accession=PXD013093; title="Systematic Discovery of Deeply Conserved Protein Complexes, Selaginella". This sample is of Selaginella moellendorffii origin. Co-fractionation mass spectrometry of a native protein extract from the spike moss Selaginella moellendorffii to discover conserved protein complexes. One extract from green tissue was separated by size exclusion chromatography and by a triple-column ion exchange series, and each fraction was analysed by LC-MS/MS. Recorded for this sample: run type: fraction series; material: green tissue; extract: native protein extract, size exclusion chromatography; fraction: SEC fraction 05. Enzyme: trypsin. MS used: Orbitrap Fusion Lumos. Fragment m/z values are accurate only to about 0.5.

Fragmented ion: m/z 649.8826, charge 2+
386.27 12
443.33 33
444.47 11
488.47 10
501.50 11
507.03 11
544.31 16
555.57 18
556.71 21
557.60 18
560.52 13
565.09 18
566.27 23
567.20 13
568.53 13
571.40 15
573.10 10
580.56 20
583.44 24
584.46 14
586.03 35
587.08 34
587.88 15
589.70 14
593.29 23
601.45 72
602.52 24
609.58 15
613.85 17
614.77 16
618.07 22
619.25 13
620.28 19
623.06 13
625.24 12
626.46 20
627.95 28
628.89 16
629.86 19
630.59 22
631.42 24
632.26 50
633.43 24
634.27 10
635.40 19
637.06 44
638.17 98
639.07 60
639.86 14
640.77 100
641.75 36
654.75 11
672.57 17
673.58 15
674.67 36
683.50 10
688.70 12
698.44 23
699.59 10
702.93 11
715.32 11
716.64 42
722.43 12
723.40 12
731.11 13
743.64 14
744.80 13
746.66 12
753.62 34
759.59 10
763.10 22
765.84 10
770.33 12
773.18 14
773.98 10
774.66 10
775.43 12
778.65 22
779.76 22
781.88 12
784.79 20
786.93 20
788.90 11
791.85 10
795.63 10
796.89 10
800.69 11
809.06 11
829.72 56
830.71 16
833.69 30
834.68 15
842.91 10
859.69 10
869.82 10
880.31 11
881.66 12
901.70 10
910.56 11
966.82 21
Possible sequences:
* KGFHIDIVTLR - 99%
Modified residues: none
Error: -0.0 ppm
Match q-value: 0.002
Measured neutral mass: 1297.751 Da
Residues whose order the peaks leave open: G2-H4, T9-R11
Interpreted peaks:
| m/z | ion |
|---|---|
| 488.47 | y_4 |
| 583.44 | b_5 |
| 586.03 | y_10^2 |
| 601.45 | y_5 |
| 602.52 | y_5 13C |
| 640.77 | p-18^2 |
| 698.44 | b_6 |
| 699.59 | b_6 13C |
| 716.64 | y_6 |
| 829.72 | y_7 |
| 830.71 | y_7 13C |
| 910.56 | b_8 |